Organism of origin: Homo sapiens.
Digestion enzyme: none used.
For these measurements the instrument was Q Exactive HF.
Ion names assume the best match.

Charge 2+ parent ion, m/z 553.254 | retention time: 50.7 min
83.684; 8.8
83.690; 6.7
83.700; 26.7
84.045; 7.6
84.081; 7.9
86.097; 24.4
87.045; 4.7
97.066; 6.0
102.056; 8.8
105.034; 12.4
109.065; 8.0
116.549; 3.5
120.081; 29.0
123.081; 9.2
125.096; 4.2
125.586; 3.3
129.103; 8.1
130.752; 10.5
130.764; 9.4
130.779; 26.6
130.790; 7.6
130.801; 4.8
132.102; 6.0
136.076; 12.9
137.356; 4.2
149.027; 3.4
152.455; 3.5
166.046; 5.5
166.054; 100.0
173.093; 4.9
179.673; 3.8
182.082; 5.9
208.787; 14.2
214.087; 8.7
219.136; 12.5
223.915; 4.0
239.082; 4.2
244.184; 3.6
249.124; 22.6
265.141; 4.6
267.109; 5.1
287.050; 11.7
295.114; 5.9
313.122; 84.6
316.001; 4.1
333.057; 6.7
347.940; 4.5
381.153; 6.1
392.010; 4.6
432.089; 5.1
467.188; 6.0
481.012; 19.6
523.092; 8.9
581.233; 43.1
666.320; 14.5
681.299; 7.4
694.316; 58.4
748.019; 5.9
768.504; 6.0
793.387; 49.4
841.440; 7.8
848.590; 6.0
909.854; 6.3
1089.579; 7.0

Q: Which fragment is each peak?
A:
m/z 166.054: y1
m/z 313.122: y2
m/z 694.316: b6
m/z 793.387: b7
m/z 581.233: b5
m/z 120.081: immonium F
m/z 86.097: immonium L/I
m/z 249.124: y2-CH4SO
m/z 666.320: a6
m/z 102.056: immonium E
m/z 84.045: immonium E-H2O
m/z 381.153: int. EHN
m/z 467.188: b4
m/z 295.114: y2-H2O
m/z 267.109: int. EH
m/z 173.093: a2

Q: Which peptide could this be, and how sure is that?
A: AEEHNIVFM(+15.99)
Reliability: very high, 99%

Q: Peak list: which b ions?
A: b4, b5, b6 and b7.

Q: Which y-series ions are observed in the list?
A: y1 and y2.